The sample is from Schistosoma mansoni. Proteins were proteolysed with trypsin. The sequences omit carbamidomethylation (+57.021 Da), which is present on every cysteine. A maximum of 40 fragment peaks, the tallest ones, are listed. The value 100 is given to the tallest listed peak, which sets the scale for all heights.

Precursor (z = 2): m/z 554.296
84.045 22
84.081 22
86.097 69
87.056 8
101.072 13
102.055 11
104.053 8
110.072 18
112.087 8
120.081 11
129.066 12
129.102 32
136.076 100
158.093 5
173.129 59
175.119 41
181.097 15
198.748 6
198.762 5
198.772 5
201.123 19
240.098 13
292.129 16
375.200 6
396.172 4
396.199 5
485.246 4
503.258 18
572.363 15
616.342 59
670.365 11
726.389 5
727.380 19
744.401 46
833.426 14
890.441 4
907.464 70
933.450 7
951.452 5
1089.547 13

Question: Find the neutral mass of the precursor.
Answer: 1106.577 Da. Working: subtract the proton mass 1.00728 from the m/z, then multiply by 2.

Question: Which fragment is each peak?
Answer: y1 (175.119), y3 (375.200), y4 (503.258), y5 (616.342), y6 (744.401), y7 (907.464), b2 (201.123), y1-NH3 (158.093), y4-H2O (485.246), y6-H2O (726.389), y6-NH3 (727.380), y7-NH3 (890.441), a2 (173.129), YQ internal (292.129), imm. E-H2O (84.045), imm. L/I (86.097), imm. Q (101.072), imm. E (102.055), imm. R-NH3 (112.087), imm. Y (136.076)

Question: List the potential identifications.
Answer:
* SLYQLQAER | confident, 99%